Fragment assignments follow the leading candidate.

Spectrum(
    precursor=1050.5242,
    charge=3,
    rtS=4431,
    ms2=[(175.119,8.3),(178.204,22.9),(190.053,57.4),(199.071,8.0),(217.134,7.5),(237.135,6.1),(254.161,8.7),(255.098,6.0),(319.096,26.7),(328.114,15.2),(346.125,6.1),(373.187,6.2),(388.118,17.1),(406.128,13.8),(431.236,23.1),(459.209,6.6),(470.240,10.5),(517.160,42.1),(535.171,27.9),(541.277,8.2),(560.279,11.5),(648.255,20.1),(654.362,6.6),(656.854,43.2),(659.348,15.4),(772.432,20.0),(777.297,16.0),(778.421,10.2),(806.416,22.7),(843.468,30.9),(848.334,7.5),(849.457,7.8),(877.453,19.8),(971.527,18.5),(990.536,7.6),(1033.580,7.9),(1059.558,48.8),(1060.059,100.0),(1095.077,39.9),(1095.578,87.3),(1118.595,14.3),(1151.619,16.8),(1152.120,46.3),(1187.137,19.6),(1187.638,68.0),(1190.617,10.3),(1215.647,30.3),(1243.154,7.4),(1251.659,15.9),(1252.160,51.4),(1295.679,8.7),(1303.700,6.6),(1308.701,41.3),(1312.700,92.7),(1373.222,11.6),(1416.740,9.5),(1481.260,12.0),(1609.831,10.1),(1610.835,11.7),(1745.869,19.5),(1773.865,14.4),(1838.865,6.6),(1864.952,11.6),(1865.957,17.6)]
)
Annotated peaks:
mz,ion
175.119,y(1)
190.053,b(1)
254.161,int(PR)
255.098,b(2)-CH4SO
319.096,b(2)
328.114,int(ESE-H2O)
346.125,int(ESE)
373.187,int(PFQ)
388.118,b(3)-H2O
406.128,b(3)
431.236,y(5)
459.209,int(ESEL)
470.240,int(PPFQ)
517.160,b(4)-H2O
535.171,b(4)
541.277,int(PPFQA)
560.279,y(6)
648.255,b(5)
654.362,int(PPFQAL)
656.854,y(13)^2
659.348,y(7)
772.432,y(8)
777.297,b(6)
843.468,y(9)
848.334,b(7)
971.527,y(10)
1059.558,y(21)^2
1060.059,y(21)^2 isotope
1095.077,y(22)^2
1095.578,y(22)^2 isotope
1118.595,y(11)
1151.619,y(23)^2
1187.137,y(24)^2
1215.647,y(12)
1243.154,y(25)-NH3^2
1251.659,y(25)^2
1295.679,y(13)-NH3
1312.700,y(13)
1609.831,y(16)
1610.835,y(16) isotope
1773.865,b(17)-CH4SO
1864.952,y(19)
1865.957,y(19) isotope
Interpretation: (ac)-M(ox)ESELEALAPRPASPAEPPFQALVEAAGGR
Reliability: very high
Chemical formula: C137H217N37O46S
Backbone bonds with an ion: 21 of 29
Order taken from the database: P10-R11, P12-S14, P15-E17, A26-G29

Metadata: The sample comes from Mus musculus. Conditions of this sample: run type: fraction series; material: liver; genotype: Hlcs floxed; time: 24 h fasted; tmt mix: eGFP-injected control and iCre-injected Hlcs liver knockout; fraction: 17. enzyme=trypsin. Acquisition: HCD on Orbitrap Fusion Lumos.